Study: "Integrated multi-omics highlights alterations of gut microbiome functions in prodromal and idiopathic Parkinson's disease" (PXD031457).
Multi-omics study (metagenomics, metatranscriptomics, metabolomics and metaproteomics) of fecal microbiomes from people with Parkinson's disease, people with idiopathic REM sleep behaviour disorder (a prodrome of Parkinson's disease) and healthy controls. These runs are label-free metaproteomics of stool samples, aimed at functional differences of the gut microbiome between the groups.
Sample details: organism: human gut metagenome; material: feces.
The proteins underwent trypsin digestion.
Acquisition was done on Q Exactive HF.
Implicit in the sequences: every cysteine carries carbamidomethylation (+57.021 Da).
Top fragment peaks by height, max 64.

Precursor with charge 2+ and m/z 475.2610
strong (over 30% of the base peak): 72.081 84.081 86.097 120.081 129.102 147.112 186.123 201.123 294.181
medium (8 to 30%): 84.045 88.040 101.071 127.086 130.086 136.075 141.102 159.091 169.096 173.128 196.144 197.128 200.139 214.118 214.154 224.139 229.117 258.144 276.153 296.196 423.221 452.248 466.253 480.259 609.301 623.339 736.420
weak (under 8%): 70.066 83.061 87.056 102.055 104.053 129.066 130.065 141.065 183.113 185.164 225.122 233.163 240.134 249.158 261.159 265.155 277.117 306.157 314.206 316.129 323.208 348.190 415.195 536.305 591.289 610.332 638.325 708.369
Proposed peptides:
1. QLVEWFK, almost certain, 99%
PTMs: none
Calculated mass: 948.5069 Da
Matched intensity: 58%
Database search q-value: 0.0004
Residues the ladder does not order: Q1-L2
Identified fragments: 72.08 (immonium V), 86.10 (immonium L/I), 120.08 (immonium F), 147.11 (y1), 129.10 (y1-H2O), 201.12 (int(VE-CO)), 294.18 (y2), 84.08 (immonium K-NH3), 130.09 (y1-NH3), 159.09 (immonium W), 224.14 (b2-H2O), 452.25 (b4-H2O), 84.05 (immonium E-H2O), 480.26 (y3), 214.15 (a2), 609.30 (y4), 229.12 (int(VE)), 101.07 (a1), 466.25 (precursor-H2O 2+), 708.37 (y5), 591.29 (y4-H2O), 415.20 (int(VEW)), 316.13 (int(EW)), 323.21 (b3-H2O), 102.06 (immonium E), 638.33 (b5-H2O), 225.12 (b2-NH3)